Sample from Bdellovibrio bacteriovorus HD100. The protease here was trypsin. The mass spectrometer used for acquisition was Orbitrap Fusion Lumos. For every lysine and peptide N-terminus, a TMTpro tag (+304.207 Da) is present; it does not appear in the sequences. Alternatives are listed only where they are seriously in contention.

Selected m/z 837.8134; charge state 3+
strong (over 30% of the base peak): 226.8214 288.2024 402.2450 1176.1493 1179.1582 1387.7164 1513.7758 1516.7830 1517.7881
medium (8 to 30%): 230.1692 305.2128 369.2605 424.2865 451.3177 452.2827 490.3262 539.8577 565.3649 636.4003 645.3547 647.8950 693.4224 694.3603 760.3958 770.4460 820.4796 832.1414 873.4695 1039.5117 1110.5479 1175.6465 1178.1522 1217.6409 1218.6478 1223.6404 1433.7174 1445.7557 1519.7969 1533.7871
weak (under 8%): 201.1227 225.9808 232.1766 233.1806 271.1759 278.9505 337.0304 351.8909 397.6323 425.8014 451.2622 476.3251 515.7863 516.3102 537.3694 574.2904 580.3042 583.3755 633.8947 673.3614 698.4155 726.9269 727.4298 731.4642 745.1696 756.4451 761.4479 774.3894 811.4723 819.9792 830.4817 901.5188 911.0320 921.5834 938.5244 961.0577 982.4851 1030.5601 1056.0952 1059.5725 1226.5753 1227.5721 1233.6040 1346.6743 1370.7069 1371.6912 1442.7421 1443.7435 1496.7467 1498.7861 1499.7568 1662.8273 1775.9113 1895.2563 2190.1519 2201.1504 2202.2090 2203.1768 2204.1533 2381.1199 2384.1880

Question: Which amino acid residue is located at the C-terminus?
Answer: It is arginine (R).

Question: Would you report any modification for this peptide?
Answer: None.

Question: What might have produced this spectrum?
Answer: KIEVSETGSVLSVGDGVAR [high]

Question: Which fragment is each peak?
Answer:
| m/z | ion |
|---|---|
| 402.2450 | y4 |
| 574.2904 | y6 |
| 673.3614 | y7 |
| 760.3958 | y8 |
| 873.4695 | y9 |
| 1059.5725 | y11 |
| 1217.6409 | y13 |
| 1346.6743 | y14 |
| 1433.7174 | y15 |
| 369.2605 | b1²⁺ |
| 425.8014 | b2²⁺ |
| 490.3262 | b3²⁺ |
| 539.8577 | b4²⁺ |
| 583.3755 | b5²⁺ |
| 647.8950 | b6²⁺ |
| 698.4155 | b7²⁺ |
| 726.9269 | b8²⁺ |
| 770.4460 | b9²⁺ |
| 819.9792 | b10²⁺ |
| 761.4479 | b9-H2O²⁺ |
| 811.4723 | b10-NH3²⁺ |
| 911.0320 | b12-H2O²⁺ |
| 961.0577 | b13-NH3²⁺ |
| 832.1414 | p-NH3³⁺ |
| 305.2128 | tag ion |
| 727.4298 | b8²⁺ iso1 |
| 820.4796 | b10²⁺ iso1 |
| 1218.6478 | y13 iso1 |
Another precursor seems to contribute: FLAGHAEELDLR/2 at m/z 837.96, with y2 288.2024, y4 516.3102, b2 565.3649, b3 636.4003, y5 645.3547, b4 693.4224, b5 830.4817, b6 901.5188, y8 982.4851, b7 1030.5601, y9 1039.5117, y10 1110.5479, y11 1223.6404, b10 1387.7164